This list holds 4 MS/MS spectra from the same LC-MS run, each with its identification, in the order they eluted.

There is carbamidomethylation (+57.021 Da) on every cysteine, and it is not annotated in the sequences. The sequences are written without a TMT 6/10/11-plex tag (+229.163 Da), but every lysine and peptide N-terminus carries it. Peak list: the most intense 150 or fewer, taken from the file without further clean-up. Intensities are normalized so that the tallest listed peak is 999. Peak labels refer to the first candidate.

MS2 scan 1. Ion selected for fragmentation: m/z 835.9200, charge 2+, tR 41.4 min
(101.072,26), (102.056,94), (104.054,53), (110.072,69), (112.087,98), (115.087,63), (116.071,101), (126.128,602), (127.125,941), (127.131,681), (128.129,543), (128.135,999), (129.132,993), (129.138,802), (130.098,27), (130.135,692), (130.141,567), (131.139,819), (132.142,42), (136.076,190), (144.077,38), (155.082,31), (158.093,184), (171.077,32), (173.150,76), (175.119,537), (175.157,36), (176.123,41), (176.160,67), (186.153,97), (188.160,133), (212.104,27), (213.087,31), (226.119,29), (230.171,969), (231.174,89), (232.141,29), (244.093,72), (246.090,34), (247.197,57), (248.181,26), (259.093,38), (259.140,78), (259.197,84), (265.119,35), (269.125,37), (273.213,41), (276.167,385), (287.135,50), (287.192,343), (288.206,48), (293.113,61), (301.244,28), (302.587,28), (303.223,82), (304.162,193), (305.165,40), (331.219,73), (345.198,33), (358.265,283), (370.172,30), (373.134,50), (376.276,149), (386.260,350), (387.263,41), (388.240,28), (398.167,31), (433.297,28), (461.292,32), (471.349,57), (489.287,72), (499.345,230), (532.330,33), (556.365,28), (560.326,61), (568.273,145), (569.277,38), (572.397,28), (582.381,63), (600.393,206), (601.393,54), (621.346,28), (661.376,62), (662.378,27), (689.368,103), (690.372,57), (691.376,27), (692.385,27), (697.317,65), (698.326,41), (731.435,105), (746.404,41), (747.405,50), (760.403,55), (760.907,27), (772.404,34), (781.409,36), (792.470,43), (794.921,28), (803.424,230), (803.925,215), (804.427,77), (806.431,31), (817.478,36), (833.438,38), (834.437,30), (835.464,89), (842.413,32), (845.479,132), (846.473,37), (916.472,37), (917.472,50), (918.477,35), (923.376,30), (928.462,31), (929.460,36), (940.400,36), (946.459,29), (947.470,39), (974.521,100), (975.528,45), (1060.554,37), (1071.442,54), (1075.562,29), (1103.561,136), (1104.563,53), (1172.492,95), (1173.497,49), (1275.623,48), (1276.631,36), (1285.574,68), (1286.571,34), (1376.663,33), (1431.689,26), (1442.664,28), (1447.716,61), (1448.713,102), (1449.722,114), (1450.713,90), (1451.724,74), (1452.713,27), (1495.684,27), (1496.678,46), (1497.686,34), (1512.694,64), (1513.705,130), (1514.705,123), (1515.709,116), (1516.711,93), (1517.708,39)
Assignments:
ion	m/z
imm E	102.056
imm M	104.054
imm R-NH3	112.087
reporter	126.128
reporter	127.125
reporter	127.131
reporter	128.129
reporter	128.135
reporter	129.132
reporter	129.138
reporter	130.135
reporter	130.141
reporter	131.139
reporter isotope	132.142
imm Y	136.076
y1-NH3+	158.093
y1+	175.119
y1+ isotope	176.123
whole tag	230.171
whole tag isotope	231.174
int(NE)	244.093
int(MN)	246.090
int(EE)	259.093
y2-NH3+	259.140
a1+	259.197
int(EY-CO)	265.119
y2+	276.167
b1+	287.192
int(EY)	293.113
a2+	358.265
int(NEE)	373.134
b2+	386.260
b2+ isotope	387.263
a3+	471.349
b3+	499.345
y4+	568.273
y4+ isotope	569.277
a4+	572.397
b4-H2O+	582.381
b4+	600.393
b4+ isotope	601.393
y5+	697.317
y5+ isotope	698.326
b5+	731.435
a6+	817.478
b6+	845.479
y7-NH3+	923.376
y7+	940.400
b7+	974.521
b7+ isotope	975.528
y8+	1071.442
a8+	1075.562
b8+	1103.561
b8+ isotope	1104.563
y9+	1172.492
y9+ isotope	1173.497
y10+	1285.574
y10+ isotope	1286.571
Top hit: GVITMNEEYETR
P(correct): 99%
Intensity explained: 73%; Species: Mus musculus; Stretches of unproven order: Y9-E10
Further peaks fit a co-eluting peptide: TGTAEM[+15.9949]SSILEER [z=2] - y2+ 304.162, b2+ 388.240, b3+ 489.287, b4+ 560.326, b5+ 689.368, y6+ 746.404, y7+ 833.438

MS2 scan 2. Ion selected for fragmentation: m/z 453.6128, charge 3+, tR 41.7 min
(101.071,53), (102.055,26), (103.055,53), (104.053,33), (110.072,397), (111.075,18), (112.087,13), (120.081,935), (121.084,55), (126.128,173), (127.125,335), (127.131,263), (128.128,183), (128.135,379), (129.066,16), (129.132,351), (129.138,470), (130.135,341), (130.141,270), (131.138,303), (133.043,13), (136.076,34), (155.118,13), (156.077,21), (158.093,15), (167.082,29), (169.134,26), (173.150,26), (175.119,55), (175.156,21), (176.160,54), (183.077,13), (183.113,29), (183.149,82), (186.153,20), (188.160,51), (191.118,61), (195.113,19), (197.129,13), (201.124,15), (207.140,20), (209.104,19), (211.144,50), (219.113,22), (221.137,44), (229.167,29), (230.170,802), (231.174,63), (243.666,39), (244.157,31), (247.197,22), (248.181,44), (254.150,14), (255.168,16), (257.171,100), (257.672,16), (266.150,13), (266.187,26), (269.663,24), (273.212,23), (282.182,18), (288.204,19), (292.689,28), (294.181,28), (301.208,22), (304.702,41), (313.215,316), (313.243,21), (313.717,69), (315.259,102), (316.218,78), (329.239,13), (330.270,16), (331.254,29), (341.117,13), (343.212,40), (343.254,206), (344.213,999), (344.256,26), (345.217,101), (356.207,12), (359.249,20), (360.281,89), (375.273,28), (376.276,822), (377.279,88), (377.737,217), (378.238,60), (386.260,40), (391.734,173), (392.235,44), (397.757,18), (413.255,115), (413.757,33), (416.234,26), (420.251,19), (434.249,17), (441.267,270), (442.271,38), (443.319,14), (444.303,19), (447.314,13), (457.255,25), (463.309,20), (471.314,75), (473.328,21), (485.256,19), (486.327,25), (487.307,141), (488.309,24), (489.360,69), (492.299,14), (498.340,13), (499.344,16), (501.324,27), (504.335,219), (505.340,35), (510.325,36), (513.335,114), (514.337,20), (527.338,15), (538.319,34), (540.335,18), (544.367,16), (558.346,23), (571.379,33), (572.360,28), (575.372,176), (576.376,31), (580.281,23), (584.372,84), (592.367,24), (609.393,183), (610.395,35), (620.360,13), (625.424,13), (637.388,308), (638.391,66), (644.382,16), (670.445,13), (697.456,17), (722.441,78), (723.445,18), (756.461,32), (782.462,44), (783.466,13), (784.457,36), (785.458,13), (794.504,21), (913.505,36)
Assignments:
ion	m/z
imm Q	101.071
imm F	120.081
imm F isotope	121.084
reporter	126.128
reporter	127.125
reporter	127.131
reporter	128.128
reporter	128.135
reporter	129.132
reporter	129.138
reporter	130.135
reporter	130.141
reporter	131.138
int(PV-CO)	169.134
int(FA-CO)	191.118
int(PP)	195.113
int(PV)	197.129
int(FA)	219.113
whole tag	230.170
whole tag isotope	231.174
y2-NH3++	244.157
int(PPV)	294.181
a1+	316.218
b1+	344.213
b1+ isotope	345.217
y1-NH3+	359.249
y1+	376.276
y1+ isotope	377.279
b2+	441.267
b2+ isotope	442.271
y2-H2O+	486.327
y2-NH3+	487.307
y2-NH3+ isotope	488.309
y2+	504.335
y2+ isotope	505.340
a3+	510.325
b3+	538.319
y3-NH3+	558.346
y3+	575.372
y3+ isotope	576.376
a4+	609.393
a4+ isotope	610.395
b4-NH3+	620.360
b4+	637.388
b4+ isotope	638.391
y4+	722.441
y4+ isotope	723.445
a5+	756.461
b5+	784.457
b5+ isotope	785.458
Top hit: NPPVFAQK
P(correct): 99%
Intensity explained: 68%; Species: Mus musculus; Stretches of unproven order: none

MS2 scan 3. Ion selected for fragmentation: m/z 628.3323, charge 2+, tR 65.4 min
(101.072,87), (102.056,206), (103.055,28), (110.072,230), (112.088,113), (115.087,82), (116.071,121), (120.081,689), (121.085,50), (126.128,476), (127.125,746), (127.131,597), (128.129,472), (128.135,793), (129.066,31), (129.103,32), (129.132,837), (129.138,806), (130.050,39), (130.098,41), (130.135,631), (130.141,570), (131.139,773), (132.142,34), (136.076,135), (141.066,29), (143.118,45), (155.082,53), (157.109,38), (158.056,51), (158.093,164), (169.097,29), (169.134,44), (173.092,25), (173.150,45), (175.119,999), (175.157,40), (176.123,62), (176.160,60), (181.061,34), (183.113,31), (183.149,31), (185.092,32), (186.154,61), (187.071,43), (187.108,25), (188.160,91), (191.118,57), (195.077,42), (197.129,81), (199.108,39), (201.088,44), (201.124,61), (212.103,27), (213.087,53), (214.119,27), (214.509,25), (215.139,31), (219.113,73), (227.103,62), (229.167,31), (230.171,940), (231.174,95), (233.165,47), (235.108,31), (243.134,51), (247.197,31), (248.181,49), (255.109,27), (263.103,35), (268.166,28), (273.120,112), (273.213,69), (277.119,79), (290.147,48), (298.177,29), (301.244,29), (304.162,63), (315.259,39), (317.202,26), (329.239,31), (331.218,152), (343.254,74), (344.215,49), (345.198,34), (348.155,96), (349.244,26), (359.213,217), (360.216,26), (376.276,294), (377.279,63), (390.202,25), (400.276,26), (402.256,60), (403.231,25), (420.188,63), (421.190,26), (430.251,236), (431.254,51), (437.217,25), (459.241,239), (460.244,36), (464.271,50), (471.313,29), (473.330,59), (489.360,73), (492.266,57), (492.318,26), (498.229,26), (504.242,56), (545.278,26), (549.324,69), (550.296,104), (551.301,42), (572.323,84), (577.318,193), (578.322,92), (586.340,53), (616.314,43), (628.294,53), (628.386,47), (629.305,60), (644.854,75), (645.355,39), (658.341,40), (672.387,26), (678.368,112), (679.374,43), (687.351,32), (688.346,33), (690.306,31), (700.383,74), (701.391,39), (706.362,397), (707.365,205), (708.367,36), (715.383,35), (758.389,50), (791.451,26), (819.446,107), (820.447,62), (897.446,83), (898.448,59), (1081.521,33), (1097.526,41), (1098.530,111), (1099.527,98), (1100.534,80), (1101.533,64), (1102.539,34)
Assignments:
ion	m/z
imm E	102.056
imm R-NH3	112.088
imm F	120.081
imm F isotope	121.085
reporter	126.128
reporter	127.125
reporter	127.131
reporter	128.129
reporter	128.135
reporter	129.132
reporter	129.138
reporter	130.135
reporter	130.141
reporter	131.139
reporter isotope	132.142
y1-H2O+	157.109
y1-NH3+	158.093
y1+	175.119
y1+ isotope	176.123
whole tag	230.171
whole tag isotope	231.174
y2-NH3+	273.120
y2+	290.147
a1+	331.218
int(AFE)	348.155
b1+	359.213
b1+ isotope	360.216
int(FEL)	390.202
a2+	402.256
y3-NH3+	420.188
y3-NH3+ isotope	421.190
b2+	430.251
b2+ isotope	431.254
y3+	437.217
a3+	549.324
y4+	550.296
y4+ isotope	551.301
b3+	577.318
b3+ isotope	578.322
a4+	678.368
a4+ isotope	679.374
b4-H2O+	688.346
b4+	706.362
b4+ isotope	707.365
b4+ 2nd isotope	708.367
a5+	791.451
b5+	819.446
b5+ isotope	820.447
y7+	897.446
y7+ isotope	898.448
Top hit: EAFELFDR
P(correct): 99%
Intensity explained: 70%; Species: Mus musculus; Stretches of unproven order: none

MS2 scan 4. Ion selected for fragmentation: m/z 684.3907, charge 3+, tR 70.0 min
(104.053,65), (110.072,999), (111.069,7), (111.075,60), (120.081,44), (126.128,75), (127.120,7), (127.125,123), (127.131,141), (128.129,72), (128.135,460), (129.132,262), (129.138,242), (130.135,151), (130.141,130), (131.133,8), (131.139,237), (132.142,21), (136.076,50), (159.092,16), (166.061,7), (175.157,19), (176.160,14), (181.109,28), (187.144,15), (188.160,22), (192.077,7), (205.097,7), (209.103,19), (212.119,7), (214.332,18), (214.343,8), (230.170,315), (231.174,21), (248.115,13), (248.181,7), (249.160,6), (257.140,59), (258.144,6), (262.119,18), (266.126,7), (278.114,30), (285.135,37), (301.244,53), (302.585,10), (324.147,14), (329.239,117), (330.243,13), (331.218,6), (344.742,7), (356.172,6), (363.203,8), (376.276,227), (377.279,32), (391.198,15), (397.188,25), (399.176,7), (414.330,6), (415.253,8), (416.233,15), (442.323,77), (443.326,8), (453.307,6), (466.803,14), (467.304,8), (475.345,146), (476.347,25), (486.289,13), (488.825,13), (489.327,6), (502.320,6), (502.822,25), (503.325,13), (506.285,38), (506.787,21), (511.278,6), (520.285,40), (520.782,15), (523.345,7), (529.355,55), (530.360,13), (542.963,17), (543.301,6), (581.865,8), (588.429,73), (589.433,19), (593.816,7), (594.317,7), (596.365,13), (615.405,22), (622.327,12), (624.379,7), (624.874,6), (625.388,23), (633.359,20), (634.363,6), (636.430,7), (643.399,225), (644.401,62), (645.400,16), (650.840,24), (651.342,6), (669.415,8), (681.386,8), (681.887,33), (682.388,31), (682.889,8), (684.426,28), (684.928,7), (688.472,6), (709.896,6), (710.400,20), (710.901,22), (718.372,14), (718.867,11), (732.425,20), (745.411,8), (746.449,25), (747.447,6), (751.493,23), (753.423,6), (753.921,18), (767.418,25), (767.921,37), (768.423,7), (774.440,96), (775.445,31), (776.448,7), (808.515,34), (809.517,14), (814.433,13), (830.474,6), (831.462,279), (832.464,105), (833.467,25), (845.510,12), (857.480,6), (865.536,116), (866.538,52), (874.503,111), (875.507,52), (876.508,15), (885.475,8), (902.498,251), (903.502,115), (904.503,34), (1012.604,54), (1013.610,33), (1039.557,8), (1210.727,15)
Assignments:
ion	m/z
imm M	104.053
imm H	110.072
imm H isotope	111.075
imm F	120.081
reporter	126.128
reporter	127.120
reporter	127.125
reporter	127.131
reporter	128.129
reporter	128.135
reporter	129.132
reporter	129.138
reporter	130.135
reporter	130.141
reporter	131.133
reporter	131.139
reporter isotope	132.142
imm Y	136.076
int(AH-CO)	181.109
int(FG)	205.097
int(AH)	209.103
whole tag	230.170
whole tag isotope	231.174
int(HF-CO)	257.140
int(HF-CO) isotope	258.144
int(FGG)	262.119
int(GAH)	266.126
int(GGY)	278.114
int(HF)	285.135
a1+	301.244
b1+	329.239
b1+ isotope	330.243
int(AHF)	356.172
y1+	376.276
y1+ isotope	377.279
int(GGYL)	391.198
int(HFGG)	399.176
a2+	414.330
b2+	442.323
b2+ isotope	443.326
y2+	475.345
y2+ isotope	476.347
b8-H2O++	511.278
b8++	520.285
b8++ isotope	520.782
b3+	529.355
b3+ isotope	530.360
y3+	588.429
y3+ isotope	589.433
b9++	593.816
b9++ isotope	594.317
a4+	615.405
b10++	622.327
b4-H2O+	625.388
b4+	643.399
b4+ isotope	644.401
b4+ 2nd isotope	645.400
b11++	650.840
b11++ isotope	651.342
a5+	746.449
a5+ isotope	747.447
y4+	751.493
b5+	774.440
b5+ isotope	775.445
b5+ 2nd isotope	776.448
y5+	808.515
y5+ isotope	809.517
b6-NH3+	814.433
b6+	831.462
b6+ isotope	832.464
b6+ 2nd isotope	833.467
y6+	865.536
y6+ isotope	866.538
a7+	874.503
a7+ isotope	875.507
a7+ 2nd isotope	876.508
b7-NH3+	885.475
b7+	902.498
b7+ isotope	903.502
b7+ 2nd isotope	904.503
y7+	1012.604
y7+ isotope	1013.610
b8+	1039.557
Top hit: VLSNMGAHFGGYLVK
P(correct): 99%
Intensity explained: 88%; Species: Mus musculus; Stretches of unproven order: none

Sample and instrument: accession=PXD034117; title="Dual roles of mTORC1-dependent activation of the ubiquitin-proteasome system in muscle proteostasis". organism=Mus musculus. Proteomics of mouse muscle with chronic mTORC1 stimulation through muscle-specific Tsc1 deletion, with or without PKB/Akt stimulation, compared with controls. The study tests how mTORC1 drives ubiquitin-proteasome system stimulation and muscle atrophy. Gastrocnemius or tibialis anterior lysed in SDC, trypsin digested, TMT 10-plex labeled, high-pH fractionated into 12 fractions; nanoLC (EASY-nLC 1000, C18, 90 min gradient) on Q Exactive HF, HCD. The proteins underwent trypsin digestion. The spectra were recorded on Q Exactive HF.